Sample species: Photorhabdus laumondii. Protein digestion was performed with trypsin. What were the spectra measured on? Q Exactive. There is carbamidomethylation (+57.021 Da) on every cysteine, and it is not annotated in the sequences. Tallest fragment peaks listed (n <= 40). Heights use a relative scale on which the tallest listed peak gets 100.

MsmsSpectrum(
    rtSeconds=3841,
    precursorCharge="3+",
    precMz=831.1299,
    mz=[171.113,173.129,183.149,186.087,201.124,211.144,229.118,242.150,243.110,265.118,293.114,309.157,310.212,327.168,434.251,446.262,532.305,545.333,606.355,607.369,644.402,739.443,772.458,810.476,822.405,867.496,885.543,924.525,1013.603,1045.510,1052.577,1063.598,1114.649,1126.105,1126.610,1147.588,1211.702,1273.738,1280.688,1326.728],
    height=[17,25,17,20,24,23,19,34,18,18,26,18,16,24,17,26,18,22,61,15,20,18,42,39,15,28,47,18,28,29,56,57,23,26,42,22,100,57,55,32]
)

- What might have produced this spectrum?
  1. IPLVTTGGAGGQLDPTQIQVVDLAK	secure, 98%

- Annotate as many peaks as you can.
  {"a2": 183.149, "int(GQ)": 186.087, "y2-NH3": 201.124, "b2": 211.144, "int(LD)": 229.118, "int(QL)": 242.150, "int(GGQ)": 243.110, "int(PTQ-H2O)": 309.157, "int(PLV)": 310.212, "int(PTQ)": 327.168, "y4": 446.262, "y5": 545.333, "y11(2+)": 606.355, "y6": 644.402, "b8": 739.443, "y7": 772.458, "b9": 810.476, "b10": 867.496, "y8": 885.543, "b11": 924.525, "y9": 1013.603, "b12": 1052.577, "y10": 1114.649, "y11": 1211.702, "b14": 1280.688, "y12": 1326.728}

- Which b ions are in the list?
  b2, b8, b9, b10, b11, b12 and b14.

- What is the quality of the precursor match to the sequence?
  The m/z calculates to 831.1304, so the error is -0.6 ppm.

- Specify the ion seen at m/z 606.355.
  mz=606.355; ion=y11(2+); description=the last 11 residues (PTQIQVVDLAK), charge 2+